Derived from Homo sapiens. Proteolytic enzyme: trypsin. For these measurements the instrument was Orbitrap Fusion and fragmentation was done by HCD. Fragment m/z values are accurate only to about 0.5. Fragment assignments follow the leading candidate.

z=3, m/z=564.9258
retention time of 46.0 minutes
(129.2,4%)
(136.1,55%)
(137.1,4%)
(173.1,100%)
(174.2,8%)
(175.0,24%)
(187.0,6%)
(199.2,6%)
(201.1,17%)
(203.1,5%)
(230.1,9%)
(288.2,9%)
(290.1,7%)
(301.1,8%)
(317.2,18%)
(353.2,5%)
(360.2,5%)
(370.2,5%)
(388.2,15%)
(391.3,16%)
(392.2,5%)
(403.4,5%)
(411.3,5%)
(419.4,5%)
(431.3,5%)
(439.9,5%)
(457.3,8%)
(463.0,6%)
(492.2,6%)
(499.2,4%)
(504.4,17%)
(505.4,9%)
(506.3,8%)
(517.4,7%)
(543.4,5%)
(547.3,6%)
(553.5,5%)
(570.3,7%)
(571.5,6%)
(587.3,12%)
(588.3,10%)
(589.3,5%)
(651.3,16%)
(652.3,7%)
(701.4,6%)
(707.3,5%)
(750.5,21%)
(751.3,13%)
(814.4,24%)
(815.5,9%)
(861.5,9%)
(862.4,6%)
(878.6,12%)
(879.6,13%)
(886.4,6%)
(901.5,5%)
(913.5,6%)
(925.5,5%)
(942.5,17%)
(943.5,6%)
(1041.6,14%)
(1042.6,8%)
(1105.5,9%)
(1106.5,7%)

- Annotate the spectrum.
  y(1) (175.0) | y(2) (290.1) | y(3) (391.3) | y(4) (504.4) | y(5) (651.3) | y(6) (814.4) | y(7) (942.5) | y(8) (1105.5) | y(8)++ (553.5) | b(2) (201.1) | b(3) (288.2) | b(4) (403.4) | b(5) (517.4) | y(7)-NH3 (925.5) | b(5)-H2O (499.2) | b(6)-H2O (570.3) | b(8)-H2O (861.5) | b(8)-H2O++ (431.3) | a(2) (173.1) | Imm-Y (136.1) | y(3) isotope (392.2) | y(5) isotope (652.3) | y(6) isotope (815.5) | y(7) isotope (943.5) | y(8) isotope (1106.5)

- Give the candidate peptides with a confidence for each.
  SISDNAYQYM[Oxidation]LTDR
Probability correct: 0.99

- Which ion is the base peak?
  The ion a(2) accounts for m/z 173.1: the first 2 residues (SI), charge 1+, minus CO.

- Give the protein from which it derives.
  Myosin-6 (MYH6, P13533), residues 156 to 169; the same sequence is also encoded elsewhere (other genes: 1).

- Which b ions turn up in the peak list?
  b2, b3, b4 and b5.